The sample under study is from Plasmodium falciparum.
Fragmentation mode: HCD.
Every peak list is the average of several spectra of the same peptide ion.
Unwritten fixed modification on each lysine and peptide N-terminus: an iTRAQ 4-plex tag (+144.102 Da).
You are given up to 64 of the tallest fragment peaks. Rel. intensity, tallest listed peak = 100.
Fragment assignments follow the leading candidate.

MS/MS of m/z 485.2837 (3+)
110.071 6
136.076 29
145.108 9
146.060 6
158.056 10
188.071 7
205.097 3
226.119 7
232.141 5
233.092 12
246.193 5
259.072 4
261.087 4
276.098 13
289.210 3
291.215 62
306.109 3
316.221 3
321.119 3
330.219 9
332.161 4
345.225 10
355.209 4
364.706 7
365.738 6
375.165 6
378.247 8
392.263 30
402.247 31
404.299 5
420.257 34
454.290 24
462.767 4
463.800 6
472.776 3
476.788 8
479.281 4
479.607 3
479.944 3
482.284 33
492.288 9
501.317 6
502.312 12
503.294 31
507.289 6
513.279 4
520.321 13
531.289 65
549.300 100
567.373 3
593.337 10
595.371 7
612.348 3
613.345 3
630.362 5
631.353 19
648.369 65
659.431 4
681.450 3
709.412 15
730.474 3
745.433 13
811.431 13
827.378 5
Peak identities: y1 +K 291.215, y2 +T 392.263, y3 +Q 520.321, y5 +PQ 745.433, b1 +S 232.141, b2 +L 345.225, b3 +H 482.284, b4 +I 595.371, b5 +N 709.412, b5^2 355.209, y3-18 502.312, y3-17 503.294, y4-18 630.362, y4-17 631.353, y5-17^2 364.706, a3 454.290, a4 567.373, p-18^3 479.281, p-17^3 479.607, int. PQ 226.119, immonium H 110.071, whole tag 145.108, p-17^3 isotope 479.944
Suggested sequence: SLHINPQQTK
Reliability: high, 99%
Other candidates: none
Modifications: only the fixed ones; Calculated mass: 1452.8292 Da; Order not fixed by the main ion series: P6-Q7